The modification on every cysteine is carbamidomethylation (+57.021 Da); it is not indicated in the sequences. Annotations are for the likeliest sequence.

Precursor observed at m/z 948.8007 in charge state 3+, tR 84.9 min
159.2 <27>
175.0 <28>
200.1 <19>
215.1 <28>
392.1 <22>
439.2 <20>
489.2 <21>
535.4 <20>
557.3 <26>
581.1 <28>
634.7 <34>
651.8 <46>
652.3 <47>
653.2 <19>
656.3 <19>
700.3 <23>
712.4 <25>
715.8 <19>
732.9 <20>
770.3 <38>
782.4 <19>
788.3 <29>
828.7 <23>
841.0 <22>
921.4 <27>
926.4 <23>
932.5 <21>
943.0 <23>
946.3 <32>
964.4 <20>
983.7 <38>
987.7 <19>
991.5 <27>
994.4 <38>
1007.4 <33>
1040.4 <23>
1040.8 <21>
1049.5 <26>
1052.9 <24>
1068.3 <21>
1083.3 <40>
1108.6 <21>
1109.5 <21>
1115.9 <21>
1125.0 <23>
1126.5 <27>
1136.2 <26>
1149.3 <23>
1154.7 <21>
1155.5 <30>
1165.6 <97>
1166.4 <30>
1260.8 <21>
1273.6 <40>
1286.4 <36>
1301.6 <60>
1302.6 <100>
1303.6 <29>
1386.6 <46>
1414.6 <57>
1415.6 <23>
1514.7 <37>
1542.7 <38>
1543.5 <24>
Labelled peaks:
175.0  y1
392.1  y3
652.3  y5
994.4  y9
1108.6  y10
1165.6  y11
1302.6  y12
651.8  y12^2
715.8  y13^2
1049.5  y18^2
700.3  y18^3
1007.4  b8
1301.6  b10
1414.6  b11
1542.7  b12
926.4  b15^2
215.1  y2-17
1126.5  a9
1273.6  a10
1386.6  a11
1040.4  b18^2 or y18-18^2
943.0  prec-18^3
653.2  y5 M+1
1166.4  y11 M+1
1303.6  y12 M+1
1415.6  b11 M+1
1543.5  b12 M+1
Rank 1: FCADRPFLFFIQHGNTGAILFCGR, secure, 98%
PTMs: only the fixed ones
Elemental formula: C131H190N36O32S2
Bond coverage: 11 of 23
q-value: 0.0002
Residues whose order the peaks leave open: F1-P6, F7-L8, T16-I19, L20-F21, C22-G23

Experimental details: Protease used: trypsin. Fragmentation = HCD. Low-resolution MS/MS; allow 0.5 m/z on fragment masses.